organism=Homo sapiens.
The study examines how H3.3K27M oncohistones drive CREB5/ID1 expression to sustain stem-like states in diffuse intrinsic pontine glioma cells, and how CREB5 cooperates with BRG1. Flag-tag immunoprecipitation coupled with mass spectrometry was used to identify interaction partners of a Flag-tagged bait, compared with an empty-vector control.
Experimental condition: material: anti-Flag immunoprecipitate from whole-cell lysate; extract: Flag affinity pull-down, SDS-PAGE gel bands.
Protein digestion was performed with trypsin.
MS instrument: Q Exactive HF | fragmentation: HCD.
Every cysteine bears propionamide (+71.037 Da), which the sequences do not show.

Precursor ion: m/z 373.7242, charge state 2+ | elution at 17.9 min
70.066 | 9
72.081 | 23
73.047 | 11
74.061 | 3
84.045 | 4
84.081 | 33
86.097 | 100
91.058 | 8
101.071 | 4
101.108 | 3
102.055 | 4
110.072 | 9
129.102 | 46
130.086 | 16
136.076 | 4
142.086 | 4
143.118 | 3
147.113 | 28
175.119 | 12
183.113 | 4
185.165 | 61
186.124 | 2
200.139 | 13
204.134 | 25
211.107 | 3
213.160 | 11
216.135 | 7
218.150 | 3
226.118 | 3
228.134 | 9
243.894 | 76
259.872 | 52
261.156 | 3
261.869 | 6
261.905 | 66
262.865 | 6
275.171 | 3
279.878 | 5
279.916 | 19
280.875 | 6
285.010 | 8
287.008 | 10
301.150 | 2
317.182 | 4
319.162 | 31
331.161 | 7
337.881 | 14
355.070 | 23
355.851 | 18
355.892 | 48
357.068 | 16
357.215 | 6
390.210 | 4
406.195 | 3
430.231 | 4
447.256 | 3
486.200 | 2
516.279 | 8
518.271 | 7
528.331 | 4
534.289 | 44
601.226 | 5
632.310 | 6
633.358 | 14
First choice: LVSKDGK
Probability: 99%
Formula: C32H59N9O11; Calculated mass: 745.4334 Da; Mass error: +0.6 ppm; Stretches of unproven order: none
Fragment ions:
147.113	y1
204.134	y2
319.162	y3
447.256	y4
534.289	y5
633.358	y6
317.182	y6++
213.160	b2
129.102	y1-H2O
130.086	y1-NH3
186.124	y2-H2O
301.150	y3-H2O
430.231	y4-NH3
516.279	y5-H2O
185.165	a2
331.161	internal-SKD
72.081	Imm-V
84.081	Imm-K-NH3
86.097	Imm-L/I
101.108	Imm-K